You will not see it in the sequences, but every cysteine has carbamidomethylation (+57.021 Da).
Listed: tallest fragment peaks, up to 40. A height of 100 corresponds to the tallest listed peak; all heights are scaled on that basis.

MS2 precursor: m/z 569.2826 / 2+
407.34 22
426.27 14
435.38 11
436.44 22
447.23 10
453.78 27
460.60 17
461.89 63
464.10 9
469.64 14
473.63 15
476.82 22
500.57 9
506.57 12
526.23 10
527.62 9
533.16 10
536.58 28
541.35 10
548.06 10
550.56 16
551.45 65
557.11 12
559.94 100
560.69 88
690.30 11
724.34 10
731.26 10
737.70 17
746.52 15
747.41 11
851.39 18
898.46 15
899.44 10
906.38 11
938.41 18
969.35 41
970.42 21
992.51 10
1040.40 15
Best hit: PAASSGPYPYK
Estimated confidence: 99%
Molecular formula: C53H76N12O16
Calculated mass: 1136.5502 Da
Intensity explained: 29%
Backbone bonds with an ion: 5 of 10
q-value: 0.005
Taxon: Ceratopteris richardii
Observed mass: 1136.551 Da
Residues whose order the peaks leave open: G6-Y8, P9-K11
Fragment matches:
m/z 559.94: parent-H2O^2
m/z 969.35: y9
m/z 407.34: y3
m/z 970.42: y9 M+1
m/z 898.46: y8
m/z 1040.40: y10
m/z 899.44: y8 M+1
m/z 724.34: y6
m/z 731.26: b8

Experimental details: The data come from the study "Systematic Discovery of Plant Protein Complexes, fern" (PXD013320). Sample origin: Ceratopteris richardii. Sample conditions: run type: fraction series; material: frond extract; extract: native extract, size exclusion chromatography. Peptides were produced with trypsin as the protease. The spectra were recorded on Orbitrap Fusion. Expect fragment mass errors of up to 0.5 m/z.